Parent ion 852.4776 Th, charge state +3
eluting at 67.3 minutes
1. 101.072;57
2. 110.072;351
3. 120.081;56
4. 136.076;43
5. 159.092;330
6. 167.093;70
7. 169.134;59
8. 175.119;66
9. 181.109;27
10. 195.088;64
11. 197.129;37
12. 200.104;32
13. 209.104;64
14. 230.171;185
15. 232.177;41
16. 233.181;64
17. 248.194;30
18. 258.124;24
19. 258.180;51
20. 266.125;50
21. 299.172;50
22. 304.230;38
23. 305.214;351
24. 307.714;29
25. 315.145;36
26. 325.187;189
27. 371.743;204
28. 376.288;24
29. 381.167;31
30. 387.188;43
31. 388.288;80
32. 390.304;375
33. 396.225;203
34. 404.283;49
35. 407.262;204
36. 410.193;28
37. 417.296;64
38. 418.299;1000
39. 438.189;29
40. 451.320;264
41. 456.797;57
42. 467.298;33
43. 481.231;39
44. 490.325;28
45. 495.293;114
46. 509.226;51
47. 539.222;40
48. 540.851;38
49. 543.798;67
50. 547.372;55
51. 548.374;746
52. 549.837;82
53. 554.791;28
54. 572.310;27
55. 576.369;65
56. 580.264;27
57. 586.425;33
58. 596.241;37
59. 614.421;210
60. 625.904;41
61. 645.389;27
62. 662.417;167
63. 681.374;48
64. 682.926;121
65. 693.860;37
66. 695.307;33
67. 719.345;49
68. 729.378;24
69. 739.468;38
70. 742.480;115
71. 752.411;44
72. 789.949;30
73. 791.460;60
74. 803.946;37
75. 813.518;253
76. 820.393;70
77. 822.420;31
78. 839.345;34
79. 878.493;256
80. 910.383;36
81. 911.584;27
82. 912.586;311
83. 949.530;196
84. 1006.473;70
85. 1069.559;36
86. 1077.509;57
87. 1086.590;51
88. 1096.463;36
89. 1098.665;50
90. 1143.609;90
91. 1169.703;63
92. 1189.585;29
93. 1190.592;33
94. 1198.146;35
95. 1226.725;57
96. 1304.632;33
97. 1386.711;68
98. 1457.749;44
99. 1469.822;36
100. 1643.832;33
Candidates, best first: {"(tmtpro)-IPVQAVWAGWGHASENPK(tmtpro)": "very strong, 99%"}
PTMs: a TMTpro tag on the N-terminus and a TMTpro tag on K18
Molecular formula: C106[13C]14H181N27[15N]4O30
Mass error: +6.6 ppm
Cleavages seen: 16 of 17
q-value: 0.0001
Measured neutral mass: 2554.411 Da
Identified fragments: imm. Q (101.072), imm. H (110.072), imm. W (159.092), int(GH-CO) (167.093), int(PV-CO) (169.134), int(HA-CO) (181.109), int(GH) (195.088), int(PV) (197.129), int(QA) (200.104), int(HA) (209.104), int(WA) (258.124), int(GHA) (266.125), int(VQA) (299.172), tag ion (305.214), int(WAG) (315.145), int(PVQ) (325.187), int(WGH) (381.167), a1 (390.304), int(PVQA) (396.225), b1 (418.299), int(GWGH) (438.189), y1 (451.320), int(PVQAV) (495.293), y7(2+) (543.798), y2 (548.374), y8(2+) (572.310), a3 (586.425), b3 (614.421), y3-NH3 (645.389), y3 (662.417), int(PVQAVW) (681.374), y10(2+) (693.860), y11(2+) (729.378), b4 (742.480), y4 (791.460), b12(2+) (803.946), b5 (813.518), y12(2+) (822.420), y5 (878.493), b6 (912.586), y6 (949.530), y17(2+) (1069.559), y7 (1086.590), b7 (1098.665), y8 (1143.609), b8 (1169.703), b9 (1226.725), y10 (1386.711), y11 (1457.749), b11 (1469.822), y12 (1643.832)

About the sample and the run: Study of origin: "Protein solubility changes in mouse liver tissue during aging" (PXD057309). Sampled organism(s): Mus musculus. Experimental condition: run type: fraction series; material: liver; fraction: 15. Protein cleavage by trypsin. The measurements used Orbitrap Exploris 480 as the mass spectrometer and HCD for fragmentation.